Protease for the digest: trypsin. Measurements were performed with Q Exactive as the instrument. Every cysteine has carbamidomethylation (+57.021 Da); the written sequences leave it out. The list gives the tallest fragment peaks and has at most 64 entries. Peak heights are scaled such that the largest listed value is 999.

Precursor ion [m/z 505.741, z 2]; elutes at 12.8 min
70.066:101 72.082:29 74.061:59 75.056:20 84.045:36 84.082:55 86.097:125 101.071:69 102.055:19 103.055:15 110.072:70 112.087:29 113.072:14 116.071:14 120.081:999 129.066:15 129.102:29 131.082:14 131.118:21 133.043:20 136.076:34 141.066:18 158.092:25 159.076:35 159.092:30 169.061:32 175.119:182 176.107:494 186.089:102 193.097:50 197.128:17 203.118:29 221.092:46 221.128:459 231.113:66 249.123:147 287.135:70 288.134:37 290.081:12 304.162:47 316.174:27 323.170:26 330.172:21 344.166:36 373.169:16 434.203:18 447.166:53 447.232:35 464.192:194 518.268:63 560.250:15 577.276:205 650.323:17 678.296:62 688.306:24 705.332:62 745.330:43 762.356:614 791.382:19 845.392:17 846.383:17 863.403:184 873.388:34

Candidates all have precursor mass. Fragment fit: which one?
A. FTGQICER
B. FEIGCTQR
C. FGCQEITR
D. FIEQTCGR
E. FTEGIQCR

A, which is FTGQICER. How many b and y ions match? 9 for A, 3 for B, 2 for C, 3 for D and 4 for E.

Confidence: very strong, 99%
Peak annotations: 120.081 Imm-F, 762.356 y6, 221.128 a2, 577.276 y4, 464.192 y3, 863.403 y7, 175.119 y1, 249.123 b2, 86.097 Imm-L/I, 186.089 internal GQ, 287.135 y2-NH3, 101.071 Imm-Q, 231.113 b2-H2O, 705.332 y5, 74.061 Imm-T, 447.166 y3-NH3, 304.162 y2, 745.330 y6-NH3, 288.134 b3-H2O, 84.045 Imm-E-H2O, 344.166 y5-H2O^2, 159.076 internal TG, 112.087 Imm-R-NH3, 158.092 y1-NH3, 688.306 y5-NH3, 133.043 Imm-C(cam), 102.055 Imm-E, 434.203 b4, 141.066 internal TG-H2O, 846.383 y7-NH3, 845.392 y7-H2O, 373.169 y6-NH3^2, 560.250 y4-NH3, 131.082 internal TG-CO, 290.081 internal CE